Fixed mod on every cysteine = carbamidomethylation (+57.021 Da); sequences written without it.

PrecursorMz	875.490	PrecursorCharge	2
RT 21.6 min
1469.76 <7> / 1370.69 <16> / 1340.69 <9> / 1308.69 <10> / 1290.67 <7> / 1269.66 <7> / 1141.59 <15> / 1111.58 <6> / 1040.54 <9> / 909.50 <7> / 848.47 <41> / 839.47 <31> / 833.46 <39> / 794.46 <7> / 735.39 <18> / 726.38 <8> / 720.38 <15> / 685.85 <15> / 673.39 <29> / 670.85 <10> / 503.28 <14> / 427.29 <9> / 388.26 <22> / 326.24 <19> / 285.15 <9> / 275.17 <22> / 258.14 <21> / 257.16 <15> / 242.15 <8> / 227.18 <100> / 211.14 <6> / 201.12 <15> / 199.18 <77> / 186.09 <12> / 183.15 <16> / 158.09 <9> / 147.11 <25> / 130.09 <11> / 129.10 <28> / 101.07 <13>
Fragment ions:
mz,ion
147.11,y1
275.17,y2
388.26,y3
503.28,y4
673.39,y6
227.18,b2
326.24,b3
427.29,b4
129.10,y1-18
130.09,y1-17
257.16,y2-18
258.14,y2-17
199.18,a2
201.12,int(VT)
242.15,int(IQ)
101.07,imm(Q)
Proposed peptide: LIVTQTMK[Hex]GLDIQK
Probability correct: 85%
Runners-up: none of these [15%]
Formula: C76H136N18O26S
Matched intensity: 56%
Bond coverage: 8 of 13
Species: Bos taurus
Observed mass: 1748.965 Da

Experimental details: Cleaved with trypsin. The instrument in this experiment was Orbitrap Exploris 480.